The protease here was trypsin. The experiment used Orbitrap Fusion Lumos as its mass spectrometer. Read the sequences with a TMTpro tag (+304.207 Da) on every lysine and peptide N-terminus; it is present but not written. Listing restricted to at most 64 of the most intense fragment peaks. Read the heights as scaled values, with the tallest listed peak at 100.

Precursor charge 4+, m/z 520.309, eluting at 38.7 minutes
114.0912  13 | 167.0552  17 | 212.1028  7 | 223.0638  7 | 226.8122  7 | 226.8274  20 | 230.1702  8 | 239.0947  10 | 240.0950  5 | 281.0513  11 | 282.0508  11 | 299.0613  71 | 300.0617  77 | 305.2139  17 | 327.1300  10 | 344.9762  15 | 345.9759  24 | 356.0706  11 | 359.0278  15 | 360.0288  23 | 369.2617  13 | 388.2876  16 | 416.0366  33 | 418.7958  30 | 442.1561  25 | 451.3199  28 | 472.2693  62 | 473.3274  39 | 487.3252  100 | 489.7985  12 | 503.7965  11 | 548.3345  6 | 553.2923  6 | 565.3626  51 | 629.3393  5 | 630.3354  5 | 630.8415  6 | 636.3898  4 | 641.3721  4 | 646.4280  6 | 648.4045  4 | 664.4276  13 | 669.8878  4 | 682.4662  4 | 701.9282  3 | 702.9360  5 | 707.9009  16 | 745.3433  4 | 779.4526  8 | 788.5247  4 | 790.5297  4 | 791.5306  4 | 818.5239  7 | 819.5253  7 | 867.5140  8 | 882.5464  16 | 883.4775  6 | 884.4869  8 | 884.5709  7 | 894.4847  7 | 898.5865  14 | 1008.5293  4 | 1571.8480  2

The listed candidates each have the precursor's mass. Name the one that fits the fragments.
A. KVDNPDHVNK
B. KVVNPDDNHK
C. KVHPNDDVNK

Final answer: C, KVHPNDDVNK. The matched b and y ions number 7 for A, 3 for B and 12 for C.

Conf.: very strong, 99%
Fragment annotation:
451.3199 y1
565.3626 y2
664.4276 y3
779.4526 y4
894.4847 y5
1008.5293 y6
553.2923 y7^2
369.2617 b1^2
418.7958 b2^2
487.3252 b3^2
707.9009 b7^2
472.2693 b7^3
548.3345 y2-17
327.1300 int. PND
442.1561 int. PNDD
305.2139 whole tag